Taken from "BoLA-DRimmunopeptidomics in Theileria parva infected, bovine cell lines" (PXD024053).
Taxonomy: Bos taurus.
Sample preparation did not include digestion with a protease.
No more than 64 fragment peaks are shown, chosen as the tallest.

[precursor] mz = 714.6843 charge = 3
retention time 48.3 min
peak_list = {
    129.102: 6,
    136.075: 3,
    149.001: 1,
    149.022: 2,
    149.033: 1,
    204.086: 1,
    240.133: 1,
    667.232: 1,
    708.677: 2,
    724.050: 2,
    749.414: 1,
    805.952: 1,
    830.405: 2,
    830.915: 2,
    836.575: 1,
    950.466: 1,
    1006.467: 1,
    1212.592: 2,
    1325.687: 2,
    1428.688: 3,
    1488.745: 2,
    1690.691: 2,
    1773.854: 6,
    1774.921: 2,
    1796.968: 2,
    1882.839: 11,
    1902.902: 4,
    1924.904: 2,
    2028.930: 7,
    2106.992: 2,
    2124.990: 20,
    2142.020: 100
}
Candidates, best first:
1) (pyro)-QKENGNYIMYARATSGDKL [90%]
PTMs: cyclisation to pyroglutamate on the N-terminus
Formula: C92H144N26O31S
Mass error: +4.6 ppm
Share of listed intensity explained: 67%
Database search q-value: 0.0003
From protein: Disintegrin and metalloproteinase domain-containing protein 10 (ADAM10, Q10741)
Residues: 409-427
Organism: Bos taurus
Order taken from the database: Q1-K2, G5-N6, M9-D17, K18-L19
Fragment ions: prec = 2142.020, b17 = 1882.839, y16 = 1773.854, y17 = 1902.902, imm Y = 136.075, y12 = 1325.687, y11 = 1212.592, y13 = 1488.745, y15++ = 830.405, prec-H2O+++ = 708.677, b2 = 240.133